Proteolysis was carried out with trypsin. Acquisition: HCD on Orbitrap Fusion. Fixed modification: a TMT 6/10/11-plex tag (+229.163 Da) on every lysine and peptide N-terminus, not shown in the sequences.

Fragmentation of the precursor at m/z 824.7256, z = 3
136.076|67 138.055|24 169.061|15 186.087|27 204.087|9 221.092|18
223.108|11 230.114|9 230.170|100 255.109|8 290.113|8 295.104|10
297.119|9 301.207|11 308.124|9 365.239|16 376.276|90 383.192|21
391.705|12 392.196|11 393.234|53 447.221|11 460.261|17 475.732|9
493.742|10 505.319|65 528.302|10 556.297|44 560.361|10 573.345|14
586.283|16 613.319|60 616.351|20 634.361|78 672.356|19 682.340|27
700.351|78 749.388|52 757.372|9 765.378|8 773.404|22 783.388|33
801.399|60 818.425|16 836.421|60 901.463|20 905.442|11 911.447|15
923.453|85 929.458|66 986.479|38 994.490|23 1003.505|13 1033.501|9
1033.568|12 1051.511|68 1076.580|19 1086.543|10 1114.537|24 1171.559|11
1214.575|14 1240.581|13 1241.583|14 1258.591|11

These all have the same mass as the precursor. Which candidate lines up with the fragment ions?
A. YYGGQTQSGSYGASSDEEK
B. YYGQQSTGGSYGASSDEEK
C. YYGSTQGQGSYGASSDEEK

C, i.e. YYGSTQGQGSYGASSDEEK. b and y ions matched to peaks: 15 for A, 15 for B and 19 for C.

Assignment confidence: near certain
Fragment ions: 230.170 -> cleaved tag | 376.276 -> y1 | 923.453 -> y6 | 634.361 -> y3 | 700.351 -> b4 | 1051.511 -> y8 | 136.076 -> immonium Y | 929.458 -> b6 | 505.319 -> y2 | 613.319 -> b3 | 836.421 -> y5 | 801.399 -> b5 | 393.234 -> b1 | 749.388 -> y4 | 556.297 -> b2 | 986.479 -> b7 | 783.388 -> b5-H2O | 186.087 -> internal-QG | 682.340 -> b4-H2O | 1114.537 -> b8 | 994.490 -> y7 | 773.404 -> a5 | 616.351 -> y3-H2O | 901.463 -> a6 | 672.356 -> a4 | 221.092 -> internal-YG | 365.239 -> a1 | 911.447 -> b6-H2O | 1214.575 -> y9 | 1241.583 -> b10-H2O iso1 | 1240.581 -> b10-H2O | 1171.559 -> b9 | 1258.591 -> b10 | 905.442 -> y6-H2O | 1086.543 -> a8 | 528.302 -> a2 | 1033.501 -> y8-H2O | 308.124 -> internal-YGS | 230.114 -> internal-TQ | 290.113 -> internal-YGS-H2O